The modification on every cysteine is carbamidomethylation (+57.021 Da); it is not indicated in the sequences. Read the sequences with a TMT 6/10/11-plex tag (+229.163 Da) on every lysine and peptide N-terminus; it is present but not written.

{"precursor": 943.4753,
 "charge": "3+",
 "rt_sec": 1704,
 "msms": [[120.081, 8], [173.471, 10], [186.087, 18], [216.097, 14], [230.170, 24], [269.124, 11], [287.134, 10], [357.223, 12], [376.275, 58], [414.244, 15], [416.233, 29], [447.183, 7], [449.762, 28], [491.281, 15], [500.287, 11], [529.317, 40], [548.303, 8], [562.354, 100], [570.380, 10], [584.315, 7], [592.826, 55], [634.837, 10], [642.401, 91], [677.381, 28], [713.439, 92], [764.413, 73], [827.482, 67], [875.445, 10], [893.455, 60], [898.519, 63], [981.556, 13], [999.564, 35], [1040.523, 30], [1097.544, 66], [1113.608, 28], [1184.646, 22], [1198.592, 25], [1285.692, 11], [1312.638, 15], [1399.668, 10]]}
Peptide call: ADILANATNATGSSNTGFESDWK (prob. 99%)
Elemental formula: C116[13C]8H192N30[15N]2O43 | Theoretical neutral mass: 2827.4030 Da | Intensity explained: 85% | Bond coverage: 20 of 22 | Protein: Uncharacterized protein (CTHT_0069290, G0SHA3) | Precursor neutral mass: 2827.404 Da | Order not fixed by the main ion series: A1-D2, G12-S13
Fragment matches: 562.354 is y2; 713.439 is b5; 642.401 is b4; 764.413 is y4; 827.482 is b6; 1097.544 is y7; 898.519 is b7; 893.455 is y5; 376.275 is y1; 529.317 is b3; 999.564 is b8; 1040.523 is y6; 416.233 is b2; 1113.608 is b9; 677.381 is y3; 1198.592 is y8; 230.170 is intact tag; 1184.646 is b10; 186.087 is int(AN); 1312.638 is y9; 216.097 is int(TN); 981.556 is b8-H2O; 269.124 is int(NAT-H2O); 1285.692 is b11; 1399.668 is y10; 875.445 is y5-H2O; 287.134 is int(NAT); 120.081 is F immonium

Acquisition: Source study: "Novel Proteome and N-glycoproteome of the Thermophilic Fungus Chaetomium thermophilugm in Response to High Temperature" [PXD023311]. Source organism: Thermochaetoides thermophila. Recorded for this sample: strain: CGMCC 3.17990; material: mycelium; medium: CCM medium; time: 3 days growth; temperature: 30, 50 and 55 °C mixed in one TMT set; fraction: 2. The proteins underwent trypsin digestion. Precursors were fragmented using HCD; instrument: Q Exactive Plus.